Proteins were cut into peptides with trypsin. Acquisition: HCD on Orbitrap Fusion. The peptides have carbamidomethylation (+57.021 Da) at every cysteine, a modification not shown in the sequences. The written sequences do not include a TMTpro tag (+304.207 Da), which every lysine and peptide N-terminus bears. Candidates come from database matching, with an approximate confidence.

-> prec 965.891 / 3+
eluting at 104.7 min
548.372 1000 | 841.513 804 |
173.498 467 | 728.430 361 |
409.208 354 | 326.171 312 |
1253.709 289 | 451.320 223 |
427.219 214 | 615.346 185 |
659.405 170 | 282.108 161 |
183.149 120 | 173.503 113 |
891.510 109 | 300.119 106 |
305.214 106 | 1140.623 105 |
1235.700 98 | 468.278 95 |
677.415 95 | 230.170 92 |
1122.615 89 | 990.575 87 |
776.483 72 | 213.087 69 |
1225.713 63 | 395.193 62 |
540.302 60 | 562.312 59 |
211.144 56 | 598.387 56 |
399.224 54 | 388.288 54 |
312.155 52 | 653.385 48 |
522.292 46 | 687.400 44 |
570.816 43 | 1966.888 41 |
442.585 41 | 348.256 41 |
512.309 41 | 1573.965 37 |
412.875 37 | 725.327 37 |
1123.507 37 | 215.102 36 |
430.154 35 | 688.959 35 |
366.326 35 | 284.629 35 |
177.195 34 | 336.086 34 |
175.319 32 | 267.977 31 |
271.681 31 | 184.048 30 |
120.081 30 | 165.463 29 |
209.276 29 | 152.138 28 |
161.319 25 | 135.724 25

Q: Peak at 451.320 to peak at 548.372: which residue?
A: Delta = 97.052; match: proline (P) (residue mass 97.053).

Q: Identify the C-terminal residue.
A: K (lysine).

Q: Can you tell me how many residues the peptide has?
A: It contains 20 residues.

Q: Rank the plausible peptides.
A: {"YFILPDSLPLDTLLVDVEPK": "almost certain, 99%"}

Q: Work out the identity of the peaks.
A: 451.320 -> y1+ +K; 548.372 -> y2+ +P; 677.415 -> y3+ +E; 776.483 -> y4+ +V; 891.510 -> y5+ +D; 990.575 -> y6+ +V; 659.405 -> y9++ +TLL; 468.278 -> b1+ +Y; 615.346 -> b2+ +F; 728.430 -> b3+ +I; 841.513 -> b4+ +L; 1140.623 -> b7+ +PDS; 1253.709 -> b8+ +L; 1122.615 -> b7-H2O+; 1235.700 -> b8-H2O+; 1225.713 -> a8+; 183.149 -> int(LP-CO); 211.144 -> int(LP); 213.087 -> int(PD); 215.102 -> int(VD); 282.108 -> int(PDS-H2O); 300.119 -> int(PDS); 326.171 -> int(LPD); 427.219 -> int(PLDT); 540.302 -> int(PLDTL); 653.385 -> int(PLDTLL); 120.081 -> imm. F; 305.214 -> whole tag

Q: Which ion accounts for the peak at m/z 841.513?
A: Ion b4+ is the peak at m/z 841.513: the first 4 residues (YFIL), charge 1+.

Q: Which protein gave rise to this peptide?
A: Small nuclear ribonucleoprotein Sm D1 (Snrpd1, A6KNE7), residues 67 to 86.

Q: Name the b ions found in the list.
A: b1, b2, b3, b4, b7 and b8.

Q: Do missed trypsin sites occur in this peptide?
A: Missed cleavages: none.